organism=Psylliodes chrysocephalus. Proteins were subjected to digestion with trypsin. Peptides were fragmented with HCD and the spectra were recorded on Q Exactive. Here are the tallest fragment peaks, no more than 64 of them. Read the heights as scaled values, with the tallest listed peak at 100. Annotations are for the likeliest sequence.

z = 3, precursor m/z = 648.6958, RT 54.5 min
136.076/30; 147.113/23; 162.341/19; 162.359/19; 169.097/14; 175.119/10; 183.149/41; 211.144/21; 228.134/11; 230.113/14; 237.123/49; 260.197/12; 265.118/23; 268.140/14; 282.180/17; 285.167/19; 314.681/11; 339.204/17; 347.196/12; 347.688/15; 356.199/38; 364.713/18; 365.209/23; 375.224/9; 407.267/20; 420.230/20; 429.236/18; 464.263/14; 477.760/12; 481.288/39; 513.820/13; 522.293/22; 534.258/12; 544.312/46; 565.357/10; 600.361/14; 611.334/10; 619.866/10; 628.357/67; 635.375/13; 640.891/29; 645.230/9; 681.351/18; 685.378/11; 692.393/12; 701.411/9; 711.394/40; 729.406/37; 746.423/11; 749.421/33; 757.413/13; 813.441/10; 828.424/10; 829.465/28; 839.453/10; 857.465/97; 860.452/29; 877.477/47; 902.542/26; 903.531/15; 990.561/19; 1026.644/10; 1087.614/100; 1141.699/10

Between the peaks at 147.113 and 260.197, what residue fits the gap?
Gap of 113.084 observed, consistent with residue mass 113.084 for leucine or isoleucine (L/I).

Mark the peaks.
1087.614: y9, 857.465: b7, 628.357: b5, 877.477: y7, 544.312: y9²⁺, 183.149: internal-PL-CO, 711.394: b6-H2O, 481.288: b4, 356.199: b6-H2O²⁺, 729.406: b6, 749.421: y6, 860.452: y7-NH3, 829.465: a7, 147.113: y1, 365.209: b6²⁺, 522.293: y4, 211.144: internal-PL, 420.230: b7-H2O²⁺, 407.267: y3, 285.167: b2, 990.561: y8, 429.236: b7²⁺, 339.204: internal-QPL, 464.263: b4-NH3, 230.113: internal-TQ, 600.361: a5, 268.140: b2-NH3, 635.375: y5, 477.760: b8²⁺, 260.197: y2, 314.681: b5²⁺, 228.134: internal-NI, 611.334: b5-NH3, 839.453: b7-H2O, 701.411: a6

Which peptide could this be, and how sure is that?
QRPVFTQPLQNIDFIK
P(correct): 99%
Could also be: none close

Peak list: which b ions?
b2, b4, b5, b6, b7 and b8.

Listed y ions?
y1, y2, y3, y4, y5, y6, y7, y8 and y9.

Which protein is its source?
Titin (PSYICH_LOCUS13344, A0A9P0D1M7), residues 2335 to 2350.